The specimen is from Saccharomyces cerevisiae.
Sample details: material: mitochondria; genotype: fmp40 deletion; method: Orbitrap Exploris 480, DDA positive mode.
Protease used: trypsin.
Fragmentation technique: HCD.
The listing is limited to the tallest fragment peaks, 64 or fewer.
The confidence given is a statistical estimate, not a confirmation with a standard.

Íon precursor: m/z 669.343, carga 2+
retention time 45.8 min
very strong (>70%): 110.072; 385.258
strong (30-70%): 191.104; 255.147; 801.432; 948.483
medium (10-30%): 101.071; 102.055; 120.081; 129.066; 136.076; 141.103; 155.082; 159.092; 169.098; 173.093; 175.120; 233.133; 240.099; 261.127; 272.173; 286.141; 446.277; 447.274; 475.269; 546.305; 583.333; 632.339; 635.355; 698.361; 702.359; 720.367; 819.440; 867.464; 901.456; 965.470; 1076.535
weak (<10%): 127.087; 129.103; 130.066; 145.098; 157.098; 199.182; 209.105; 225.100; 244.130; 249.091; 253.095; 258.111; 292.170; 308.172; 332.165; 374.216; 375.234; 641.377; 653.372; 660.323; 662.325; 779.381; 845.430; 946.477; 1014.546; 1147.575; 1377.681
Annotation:
| m/z | ion |
|---|---|
| 101.071 | imm(Q) |
| 102.055 | imm(E) |
| 110.072 | imm(H) |
| 173.093 | y2-H2O |
| 191.104 | y2 |
| 244.130 | y3-H2O |
| 447.274 | a4 |
| 475.269 | b4 |
| 546.305 | b5 |
| 702.359 | b7-H2O |
| 720.367 | b7 |
| 801.432 | b8-H2O |
| 819.440 | b8 |
| 948.483 | b9 |
| 1076.535 | b10 |
| 1147.575 | b11 |
Peptide call: (pyro)-QLIHASSVEQATA
Confidence: 0.99
Other candidates: none
Modifications: cyclisation to pyroglutamate on the N-terminus
Calculated monoisotopic mass: 1336.6623 Da
Cleavages seen: 7 of 12
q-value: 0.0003
Taxon: Saccharomyces cerevisiae